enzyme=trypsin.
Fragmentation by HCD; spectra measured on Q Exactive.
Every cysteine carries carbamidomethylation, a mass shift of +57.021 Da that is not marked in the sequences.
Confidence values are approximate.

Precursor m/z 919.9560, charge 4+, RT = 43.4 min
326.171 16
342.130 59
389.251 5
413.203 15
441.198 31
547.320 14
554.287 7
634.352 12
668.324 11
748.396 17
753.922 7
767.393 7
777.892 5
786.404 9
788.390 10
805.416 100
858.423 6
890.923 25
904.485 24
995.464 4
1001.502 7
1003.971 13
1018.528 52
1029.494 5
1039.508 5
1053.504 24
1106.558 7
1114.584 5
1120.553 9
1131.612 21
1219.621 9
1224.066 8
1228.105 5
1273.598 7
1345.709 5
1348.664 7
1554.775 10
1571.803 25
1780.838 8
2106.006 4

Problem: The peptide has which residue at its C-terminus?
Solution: Arginine, R.

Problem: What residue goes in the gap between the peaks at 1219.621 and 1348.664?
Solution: With a residue mass of 129.043, glutamate (E) matches the gap of 129.043.

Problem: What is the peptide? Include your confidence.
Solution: IEKEDDKYVVEGFGGNPEVPEDVINVGNSGTTLR (99%)

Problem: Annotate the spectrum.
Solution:
ion	m/z
y3	389.251
y5	547.320
y6	634.352
y7	748.396
y8	805.416
y9	904.485
y10	1018.528
y11	1131.612
y13	1345.709
y15	1571.803
y15 2+	786.404
b7	858.423
b9	1120.553
b10	1219.621
b11	1348.664
b16	1780.838
b16 2+	890.923
b18 2+	1003.971
b19	2106.006
b19 2+	1053.504
b22 2+	1224.066
b23 2+	1273.598
y8-NH3	788.390
y10-NH3	1001.502
y11-NH3	1114.584
y15-NH3	1554.775
y15-NH3 2+	777.892
b18-NH3 2+	995.464
internal PEV	326.171
internal PED	342.130
internal VPED	441.198
internal PEDVIN	668.324

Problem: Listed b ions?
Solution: b7, b9, b10, b11, b16, b18, b19, b22 and b23.

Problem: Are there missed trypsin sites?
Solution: 2 (after K3 and K7).